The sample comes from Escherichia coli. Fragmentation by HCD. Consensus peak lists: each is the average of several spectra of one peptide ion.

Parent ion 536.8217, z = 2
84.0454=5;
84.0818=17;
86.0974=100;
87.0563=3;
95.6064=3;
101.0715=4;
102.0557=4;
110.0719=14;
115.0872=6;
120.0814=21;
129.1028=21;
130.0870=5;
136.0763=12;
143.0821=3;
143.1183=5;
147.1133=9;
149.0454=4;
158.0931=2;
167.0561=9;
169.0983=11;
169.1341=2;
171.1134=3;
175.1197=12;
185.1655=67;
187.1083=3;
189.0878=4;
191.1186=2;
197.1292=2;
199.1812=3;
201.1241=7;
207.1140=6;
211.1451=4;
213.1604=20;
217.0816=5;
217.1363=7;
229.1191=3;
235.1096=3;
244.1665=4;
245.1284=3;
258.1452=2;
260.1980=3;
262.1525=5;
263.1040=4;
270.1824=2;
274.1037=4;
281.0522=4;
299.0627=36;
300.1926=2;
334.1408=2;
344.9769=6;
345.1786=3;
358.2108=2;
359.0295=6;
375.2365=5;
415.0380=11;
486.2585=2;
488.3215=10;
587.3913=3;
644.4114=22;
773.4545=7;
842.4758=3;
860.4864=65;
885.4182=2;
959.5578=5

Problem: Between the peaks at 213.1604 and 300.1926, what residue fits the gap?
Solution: Spacing 87.0322 -> serine (S), residue mass 87.0320.

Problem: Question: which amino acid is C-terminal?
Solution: R (arginine).

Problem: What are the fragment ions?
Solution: 175.1197: y1 +R, 262.1525: y2 +S, 375.2365: y3 +L, 488.3215: y4 +L, 587.3913: y5 +V, 644.4114: y6 +G, 773.4545: y7 +E, 860.4864: y8 +S, 959.5578: y9 +V, 213.1604: b2 +LV, 300.1926: b3 +S, 486.2585: b5 +EG, 158.0931: y1-NH3, 245.1284: y2-NH3, 358.2108: y3-NH3, 842.4758: y8-H2O, 185.1655: a2, 169.0983: int. VS-H2O, 187.1083: int. VS, 189.0878: int. SE-CO, 201.1241: int. LS, 217.0816: int. SE, 270.1824: int. GVL, 274.1037: int. SEG, 84.0454: immonium E-H2O, 86.0974: immonium L/I, 102.0557: immonium E

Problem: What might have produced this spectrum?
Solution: LVSEGVLLSR
Probability correct: 99%